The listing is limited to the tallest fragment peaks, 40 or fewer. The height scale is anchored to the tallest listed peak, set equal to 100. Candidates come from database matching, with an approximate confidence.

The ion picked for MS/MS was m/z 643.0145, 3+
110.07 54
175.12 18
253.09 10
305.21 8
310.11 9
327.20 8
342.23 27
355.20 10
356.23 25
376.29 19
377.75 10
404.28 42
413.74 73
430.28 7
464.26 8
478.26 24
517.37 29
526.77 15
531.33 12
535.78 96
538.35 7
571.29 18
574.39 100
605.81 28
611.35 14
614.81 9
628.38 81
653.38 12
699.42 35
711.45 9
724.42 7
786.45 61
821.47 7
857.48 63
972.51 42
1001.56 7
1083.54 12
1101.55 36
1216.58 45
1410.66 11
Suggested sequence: (tmtpro)-VIGHDEDASAPTGVVR (confidence 99%)
Formula: C76[13C]7H136N22[15N]2O28; Calculated monoisotopic mass: 1926.0131 Da; Bond coverage: 13 of 15; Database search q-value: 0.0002; Stretches of unproven order: G13-V15
Interpreted peaks:
110.07: H immonium
175.12: y1
253.09: internal-HD
305.21: whole tag
310.11: internal-GHD
355.20: internal-PTGV
356.23: b4++
376.29: a1
404.28: b1
413.74: b5++
430.28: y4
478.26: b6++
517.37: b2
526.77: b7-H2O++
531.33: y5
535.78: b7++
571.29: b8++
574.39: b3
605.81: b9-H2O++
611.35: y6-NH3
614.81: b9++
628.38: y6
699.42: y7
711.45: b4
786.45: y8
857.48: y9
972.51: y10
1083.54: y11-H2O
1101.55: y11
1216.58: y12
1410.66: y14

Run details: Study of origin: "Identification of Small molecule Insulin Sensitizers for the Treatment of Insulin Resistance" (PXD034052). Sampled organism(s): Mus musculus. Sample details: multiplex: pooled TMTpro-16plex channels of mixed experimental conditions. Proteins were subjected to digestion with trypsin. The peptide ions were fragmented by HCD; the mass spectrometer was Orbitrap Eclipse.